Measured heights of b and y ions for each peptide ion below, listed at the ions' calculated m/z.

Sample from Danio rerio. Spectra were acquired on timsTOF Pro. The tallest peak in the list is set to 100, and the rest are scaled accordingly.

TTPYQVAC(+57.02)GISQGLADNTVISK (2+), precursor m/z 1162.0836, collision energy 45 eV
1562.78[23] y15
1402.75[79] y14
1306.61[58] b12
1232.65[11] y12
1145.62[11] y11
1091.52[15] b10
1017.56[42] y10
978.43[33] b9
960.54[35] y9
847.45[42] y8
776.41[59] y7
761.38[42] b7
690.35[36] b6
661.39[56] y6
591.28[27] b5
547.34[47] y5
463.22[27] b4
446.30[59] y4
347.23[48] y3
234.14[100] y2

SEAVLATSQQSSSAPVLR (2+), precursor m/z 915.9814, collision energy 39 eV
1444.78[22] y14
1347.64[26] b14
1331.69[15] y13
1260.65[7] y12
1159.61[15] y11
1102.54[38] b11
1072.57[35] y10
1015.51[5] b10
944.52[24] y9
887.45[13] b9
816.46[28] y8
759.39[5] b8
729.43[24] y7
672.36[34] b7
642.39[88] y6
571.31[44] b6
555.36[70] y5
500.27[69] b5
484.32[100] y4
387.27[15] y3
387.19[38] b4
288.20[15] y2
288.12[10] b3

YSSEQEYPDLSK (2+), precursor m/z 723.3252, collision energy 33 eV
1195.55[46] y10
979.47[18] y8
851.41[54] y7
724.28[45] b6
722.37[28] y6
595.24[29] b5
559.31[78] y5
467.18[89] b4
462.26[75] y4
347.23[100] y3
338.13[60] b3
251.10[52] b2
234.14[54] y2

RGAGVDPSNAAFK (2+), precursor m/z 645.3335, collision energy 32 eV
1143.55[6] b12
1076.54[5] y11
1005.50[9] y10
996.49[16] b11
925.45[16] b10
854.41[17] b9
740.37[18] b8
734.38[22] y7
653.34[5] b7
637.33[15] y6
556.28[100] b6
550.30[7] y5
441.26[19] b5
436.26[16] y4
365.22[18] y3
342.19[5] b4
294.18[22] y2
285.17[12] b3

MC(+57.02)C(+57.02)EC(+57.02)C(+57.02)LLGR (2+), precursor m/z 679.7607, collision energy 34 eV
1227.47[14] y9
1184.40[6] b9
1067.44[26] y8
1014.30[9] b7
907.41[7] y7
778.37[28] y6
741.18[16] b5
618.34[24] y5
581.15[44] b4
458.31[25] y4
452.11[21] b3
345.22[66] y3
292.08[100] b2
232.14[86] y2

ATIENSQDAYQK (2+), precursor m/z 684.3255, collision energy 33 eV
1221.54[20] b11
1195.56[19] y10
1093.48[27] b10
1082.47[6] y9
953.43[22] y8
930.42[6] b9
859.38[5] b8
839.39[100] y7
752.36[32] y6
744.35[25] b7
624.30[33] y5
616.29[13] b6
529.26[33] b5
509.27[6] y4
438.23[26] y3
415.22[35] b4
275.17[29] y2

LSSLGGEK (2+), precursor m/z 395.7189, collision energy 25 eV
677.35[100] y7
590.31[52] y6
503.28[49] y5
458.26[10] b5
390.20[93] y4
333.18[67] y3
288.16[21] b3
276.16[24] y2

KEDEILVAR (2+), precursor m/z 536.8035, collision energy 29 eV
944.50[2] y8
898.49[3] b8
827.45[6] b7
815.46[100] y7
728.38[7] b6
700.44[37] y6
615.30[10] b5
571.39[28] y5
502.21[3] b4
458.31[25] y4
373.17[22] b3
345.22[16] y3
258.14[8] b2
246.16[19] y2